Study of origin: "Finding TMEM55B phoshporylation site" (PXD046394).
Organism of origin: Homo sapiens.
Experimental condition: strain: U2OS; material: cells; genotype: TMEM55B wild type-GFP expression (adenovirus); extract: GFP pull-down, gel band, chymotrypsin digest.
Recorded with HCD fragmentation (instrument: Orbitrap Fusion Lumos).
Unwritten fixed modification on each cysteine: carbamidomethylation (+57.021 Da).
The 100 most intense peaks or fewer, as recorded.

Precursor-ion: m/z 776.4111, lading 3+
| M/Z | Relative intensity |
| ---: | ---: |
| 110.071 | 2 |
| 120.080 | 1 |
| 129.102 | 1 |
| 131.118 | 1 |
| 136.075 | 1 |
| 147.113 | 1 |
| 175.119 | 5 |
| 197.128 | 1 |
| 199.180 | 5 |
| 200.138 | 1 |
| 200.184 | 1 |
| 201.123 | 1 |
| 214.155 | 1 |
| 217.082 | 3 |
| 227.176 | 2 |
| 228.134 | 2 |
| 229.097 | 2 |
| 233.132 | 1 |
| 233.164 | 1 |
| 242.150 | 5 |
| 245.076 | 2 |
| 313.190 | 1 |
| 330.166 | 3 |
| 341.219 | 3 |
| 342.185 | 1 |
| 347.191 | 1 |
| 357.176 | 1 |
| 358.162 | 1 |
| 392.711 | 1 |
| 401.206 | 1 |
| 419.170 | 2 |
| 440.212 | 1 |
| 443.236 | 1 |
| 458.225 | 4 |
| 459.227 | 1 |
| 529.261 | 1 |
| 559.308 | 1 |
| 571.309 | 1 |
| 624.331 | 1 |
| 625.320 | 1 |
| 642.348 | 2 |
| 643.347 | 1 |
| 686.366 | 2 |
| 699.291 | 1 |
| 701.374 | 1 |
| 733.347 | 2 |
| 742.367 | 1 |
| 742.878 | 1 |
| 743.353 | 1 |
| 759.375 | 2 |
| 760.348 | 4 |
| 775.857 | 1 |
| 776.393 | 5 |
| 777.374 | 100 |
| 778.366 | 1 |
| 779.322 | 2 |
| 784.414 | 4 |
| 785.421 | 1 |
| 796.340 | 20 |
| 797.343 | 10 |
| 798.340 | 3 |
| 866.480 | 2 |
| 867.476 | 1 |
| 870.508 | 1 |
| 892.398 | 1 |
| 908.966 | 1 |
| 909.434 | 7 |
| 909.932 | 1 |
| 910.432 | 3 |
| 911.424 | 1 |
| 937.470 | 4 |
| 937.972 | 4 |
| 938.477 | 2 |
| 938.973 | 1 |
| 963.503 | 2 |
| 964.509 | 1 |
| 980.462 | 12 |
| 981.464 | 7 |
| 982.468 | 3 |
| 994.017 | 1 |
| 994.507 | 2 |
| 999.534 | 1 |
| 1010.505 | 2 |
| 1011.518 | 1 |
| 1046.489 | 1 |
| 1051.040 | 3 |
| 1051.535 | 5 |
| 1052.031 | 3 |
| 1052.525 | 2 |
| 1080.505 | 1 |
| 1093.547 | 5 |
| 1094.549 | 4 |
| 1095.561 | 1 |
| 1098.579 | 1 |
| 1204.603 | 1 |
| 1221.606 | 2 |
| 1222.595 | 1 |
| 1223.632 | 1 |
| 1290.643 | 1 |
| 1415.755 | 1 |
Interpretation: unidentified